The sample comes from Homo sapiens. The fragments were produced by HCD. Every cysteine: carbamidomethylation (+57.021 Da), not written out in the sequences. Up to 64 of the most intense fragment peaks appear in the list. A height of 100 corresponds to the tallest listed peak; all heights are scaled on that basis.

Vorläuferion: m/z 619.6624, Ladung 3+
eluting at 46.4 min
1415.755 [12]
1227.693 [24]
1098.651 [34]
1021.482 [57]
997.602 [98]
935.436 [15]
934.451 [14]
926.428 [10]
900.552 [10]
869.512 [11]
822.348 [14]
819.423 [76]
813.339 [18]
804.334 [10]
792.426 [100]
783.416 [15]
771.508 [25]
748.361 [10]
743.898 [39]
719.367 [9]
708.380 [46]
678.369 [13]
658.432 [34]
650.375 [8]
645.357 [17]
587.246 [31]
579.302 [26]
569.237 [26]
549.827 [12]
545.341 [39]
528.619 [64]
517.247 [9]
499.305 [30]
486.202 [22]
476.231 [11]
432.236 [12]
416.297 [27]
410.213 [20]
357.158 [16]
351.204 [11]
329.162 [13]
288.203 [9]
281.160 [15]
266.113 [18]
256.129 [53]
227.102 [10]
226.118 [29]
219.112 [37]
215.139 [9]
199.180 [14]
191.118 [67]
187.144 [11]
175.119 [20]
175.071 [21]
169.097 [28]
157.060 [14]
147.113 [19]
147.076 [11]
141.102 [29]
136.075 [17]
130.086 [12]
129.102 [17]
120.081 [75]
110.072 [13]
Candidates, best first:
1) SSVPAGMETPELIELRK [confident, 99%]
Theoretical neutral mass: 1855.9713 Da
Mass error: -3.2 ppm
Bond coverage: 12 of 16
From protein: Splicing factor 3B subunit 2 (SF3B2, Q13435)
Neutral mass: 1855.965 Da
Order not fixed by the main ion series: G6-M7, L15-R16
Matched peaks: 147.113 [y1], 416.297 [y3], 545.341 [y4], 771.508 [y6], 900.552 [y7], 997.602 [y8], 499.305 [y8++], 1098.651 [y9], 549.827 [y9++], 1227.693 [y10], 1415.755 [y12], 708.380 [y12++], 743.898 [y13++], 792.426 [y14++], 528.619 [y14+++], 175.071 [b2], 129.102 [y1-H2O], 130.086 [y1-NH3], 783.416 [y14-H2O++], 157.060 [b2-H2O], 256.129 [b3-H2O], 147.076 [a2], 141.102 [internal PA-CO], 169.097 [internal PA], 226.118 [internal PAG], 227.102 [internal PE], 357.158 [internal PAGM], 486.202 [internal PAGME], 587.246 [internal PAGMET]